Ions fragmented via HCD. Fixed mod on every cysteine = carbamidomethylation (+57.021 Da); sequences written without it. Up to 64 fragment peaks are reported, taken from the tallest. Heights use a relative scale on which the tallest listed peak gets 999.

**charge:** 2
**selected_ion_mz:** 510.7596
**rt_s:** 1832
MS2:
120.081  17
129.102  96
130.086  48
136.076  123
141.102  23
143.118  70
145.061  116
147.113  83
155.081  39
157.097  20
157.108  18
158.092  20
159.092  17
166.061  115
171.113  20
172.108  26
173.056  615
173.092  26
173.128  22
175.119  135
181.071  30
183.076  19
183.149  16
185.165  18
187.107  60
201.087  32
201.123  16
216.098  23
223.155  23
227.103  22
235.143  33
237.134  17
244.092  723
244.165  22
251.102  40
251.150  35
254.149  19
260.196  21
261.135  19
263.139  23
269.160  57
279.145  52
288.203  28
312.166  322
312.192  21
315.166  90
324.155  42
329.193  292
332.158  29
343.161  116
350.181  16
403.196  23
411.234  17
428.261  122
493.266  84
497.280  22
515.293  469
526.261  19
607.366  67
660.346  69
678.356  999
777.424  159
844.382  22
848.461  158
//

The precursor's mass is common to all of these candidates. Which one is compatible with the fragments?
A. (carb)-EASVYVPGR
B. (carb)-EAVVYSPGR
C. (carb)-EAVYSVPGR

Option: C; peptide: (carb)-EAVYSVPGR. Ion matches (b and y): 7 for A, 8 for B and 10 for C.

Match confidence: 99%
What each peak is: 175.119 [y1] | 329.193 [y3] | 428.261 [y4] | 515.293 [y5] | 678.356 [y6] | 777.424 [y7] | 848.461 [y8] | 173.056 [b1] | 244.092 [b2] | 343.161 [b3] | 157.108 [y1-H2O] | 158.092 [y1-NH3] | 312.166 [y3-NH3] | 411.234 [y4-NH3] | 497.280 [y5-H2O] | 660.346 [y6-H2O] | 145.061 [a1] | 216.098 [a2] | 315.166 [a3] | 143.118 [int. AV-CO] | 155.081 [int. PG] | 171.113 [int. AV] | 187.107 [int. SV] | 235.143 [int. VY-CO] | 251.102 [int. YS] | 254.149 [int. VPG] | 263.139 [int. VY] | 136.076 [immonium Y]